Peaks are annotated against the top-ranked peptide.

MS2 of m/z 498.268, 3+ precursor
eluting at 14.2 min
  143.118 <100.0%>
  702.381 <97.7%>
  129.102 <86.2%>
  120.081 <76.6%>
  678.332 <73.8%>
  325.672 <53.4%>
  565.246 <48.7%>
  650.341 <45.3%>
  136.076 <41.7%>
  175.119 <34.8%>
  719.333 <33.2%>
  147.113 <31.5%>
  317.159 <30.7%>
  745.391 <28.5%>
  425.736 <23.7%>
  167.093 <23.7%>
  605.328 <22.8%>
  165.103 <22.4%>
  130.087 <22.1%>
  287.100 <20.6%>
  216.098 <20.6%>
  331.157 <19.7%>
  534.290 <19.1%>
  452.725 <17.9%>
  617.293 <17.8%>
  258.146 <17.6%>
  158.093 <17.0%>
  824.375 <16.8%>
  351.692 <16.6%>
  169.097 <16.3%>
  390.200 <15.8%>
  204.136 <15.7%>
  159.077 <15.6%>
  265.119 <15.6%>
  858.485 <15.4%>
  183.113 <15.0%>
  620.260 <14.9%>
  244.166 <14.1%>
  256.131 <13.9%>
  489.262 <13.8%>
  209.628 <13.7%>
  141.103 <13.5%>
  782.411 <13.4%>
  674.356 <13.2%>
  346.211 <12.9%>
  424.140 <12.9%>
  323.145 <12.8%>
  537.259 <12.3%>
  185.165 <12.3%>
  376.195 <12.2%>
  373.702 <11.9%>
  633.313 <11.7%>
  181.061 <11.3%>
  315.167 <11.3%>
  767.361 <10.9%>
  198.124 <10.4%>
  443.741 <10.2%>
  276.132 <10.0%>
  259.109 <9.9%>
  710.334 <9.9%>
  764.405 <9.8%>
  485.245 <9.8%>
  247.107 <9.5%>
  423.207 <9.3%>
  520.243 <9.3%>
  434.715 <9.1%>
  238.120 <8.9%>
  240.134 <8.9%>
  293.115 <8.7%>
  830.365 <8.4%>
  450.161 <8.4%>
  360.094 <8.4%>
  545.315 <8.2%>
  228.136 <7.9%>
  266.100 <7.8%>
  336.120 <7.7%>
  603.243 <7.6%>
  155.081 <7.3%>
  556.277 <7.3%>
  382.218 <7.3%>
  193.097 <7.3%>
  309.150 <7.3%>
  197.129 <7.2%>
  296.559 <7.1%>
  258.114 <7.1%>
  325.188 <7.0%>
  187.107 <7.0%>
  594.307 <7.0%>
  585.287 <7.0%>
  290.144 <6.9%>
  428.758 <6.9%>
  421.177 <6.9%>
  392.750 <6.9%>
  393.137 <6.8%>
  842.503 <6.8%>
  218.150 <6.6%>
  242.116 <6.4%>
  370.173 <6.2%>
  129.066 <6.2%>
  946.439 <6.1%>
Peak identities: y1 (147.113) | y2 (218.150) | y4 (346.211) | y6 (534.290) | y7 (605.328) | y8 (702.381) | y8^2 (351.692) | b2 (129.066) | b3 (323.145) | b5 (565.246) | b6 (678.332) | y1-H2O (129.102) | y1-NH3 (130.087) | y13-NH3^2 (674.356) | b6-NH3^2 (331.157) | a6 (650.341) | int PAS-H2O (238.120) | int PAS (256.131)
Candidates, best first:
1) GAH[+57.0215]QNIIPASTGAAK: 50%
2) [+57.0215]-GAHQNIIPASTGAAK: 40%
These differ only in where the modification sits.

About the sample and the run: Digestion protease: trypsin. Fragmentation was carried out by HCD, with Q Exactive HF as the instrument.